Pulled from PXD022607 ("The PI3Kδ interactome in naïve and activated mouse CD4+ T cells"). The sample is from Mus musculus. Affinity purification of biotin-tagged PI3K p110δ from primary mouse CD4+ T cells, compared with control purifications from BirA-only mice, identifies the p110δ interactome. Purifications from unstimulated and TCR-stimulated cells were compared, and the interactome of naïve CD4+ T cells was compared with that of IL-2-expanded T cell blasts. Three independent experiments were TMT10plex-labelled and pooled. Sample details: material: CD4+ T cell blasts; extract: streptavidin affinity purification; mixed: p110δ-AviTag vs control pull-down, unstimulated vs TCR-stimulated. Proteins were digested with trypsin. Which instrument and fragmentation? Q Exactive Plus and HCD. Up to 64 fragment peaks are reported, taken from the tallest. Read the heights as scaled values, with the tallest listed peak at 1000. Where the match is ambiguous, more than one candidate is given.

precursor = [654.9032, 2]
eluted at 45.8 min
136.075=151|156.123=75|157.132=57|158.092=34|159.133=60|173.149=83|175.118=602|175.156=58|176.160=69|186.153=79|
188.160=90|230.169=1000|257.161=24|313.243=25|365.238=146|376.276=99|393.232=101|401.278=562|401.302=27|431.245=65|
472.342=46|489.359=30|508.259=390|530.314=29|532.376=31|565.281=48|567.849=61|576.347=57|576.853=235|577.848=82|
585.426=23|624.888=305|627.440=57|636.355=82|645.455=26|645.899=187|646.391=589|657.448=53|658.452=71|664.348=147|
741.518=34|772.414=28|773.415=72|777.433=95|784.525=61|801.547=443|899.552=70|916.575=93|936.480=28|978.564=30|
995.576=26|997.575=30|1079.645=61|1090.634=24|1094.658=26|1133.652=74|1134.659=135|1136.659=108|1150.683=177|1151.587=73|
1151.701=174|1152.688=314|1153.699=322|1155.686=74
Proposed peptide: [TMT6plex]-YDGVIK[TMT6plex]R
Match confidence: very high, 99%
Modified residues: a TMT 6/10/11-plex tag on the N-terminus and a TMT 6/10/11-plex tag on K6 | Calculated mass: 1307.7967 Da | Mass error: -3.7 ppm | Intensity explained: 58% | Bonds covered: 6 of 6 | Taxon: Mus musculus | Residues the ladder does not order: none
Peaks accounted for: 230.169 is cleaved tag, 175.118 is y1, 646.391 is precursor-NH3(2+), 401.278 is y5(2+), 801.547 is y5, 508.259 is b2, 645.899 is precursor-H2O(2+), 136.075 is Imm-Y, 664.348 is b4, 365.238 is a1, 393.232 is b1, 777.433 is b5, 916.575 is y6, 636.355 is a4, 899.552 is y6-NH3, 784.525 is y5-NH3, 567.849 is b6(2+), 627.440 is int GVIK[TMT6plex], 565.281 is b3, 158.092 is y1-NH3, 532.376 is y2, 645.455 is y3